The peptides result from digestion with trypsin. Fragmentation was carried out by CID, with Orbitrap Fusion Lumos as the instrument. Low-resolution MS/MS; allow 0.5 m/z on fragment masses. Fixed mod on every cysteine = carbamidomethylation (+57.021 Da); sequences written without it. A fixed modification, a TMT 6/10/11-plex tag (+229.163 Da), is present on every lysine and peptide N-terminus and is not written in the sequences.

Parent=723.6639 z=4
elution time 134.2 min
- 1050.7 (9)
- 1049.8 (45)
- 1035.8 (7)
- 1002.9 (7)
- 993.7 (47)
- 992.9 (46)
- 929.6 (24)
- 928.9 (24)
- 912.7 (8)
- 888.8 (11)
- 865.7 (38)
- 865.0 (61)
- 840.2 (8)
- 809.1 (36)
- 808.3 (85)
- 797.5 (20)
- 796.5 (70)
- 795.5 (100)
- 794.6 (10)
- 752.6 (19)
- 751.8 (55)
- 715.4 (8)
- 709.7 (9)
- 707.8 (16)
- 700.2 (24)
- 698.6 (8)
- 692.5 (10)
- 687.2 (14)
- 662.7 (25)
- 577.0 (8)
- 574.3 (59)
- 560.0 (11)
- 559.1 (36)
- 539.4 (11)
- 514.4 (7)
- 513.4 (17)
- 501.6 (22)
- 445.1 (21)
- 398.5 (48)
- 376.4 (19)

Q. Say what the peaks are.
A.
- y1, 376.4
- y5²⁺, 398.5
- b3²⁺, 445.1
- b4²⁺ or y11-H2O³⁺, 501.6
- y2, 513.4
- y2 M+1, 514.4
- b5²⁺, 559.1
- y4, 698.6
- y5, 795.5
- b9²⁺, 808.3
- b10²⁺, 865.0
- y13²⁺, 888.8
- b11²⁺, 928.9
- b12²⁺, 992.9
- y15²⁺, 1002.9

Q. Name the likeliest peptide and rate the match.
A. KWDLDQQELIQQIPNAHK
Confidence in the match: 99%

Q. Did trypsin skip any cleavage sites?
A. 1, after K1.

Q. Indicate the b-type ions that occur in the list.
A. b3, b5, b9, b10, b11 and b12.

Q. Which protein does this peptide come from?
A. Kinesin-like protein KIF21B (KIF21B, O75037), residues 1528 to 1545.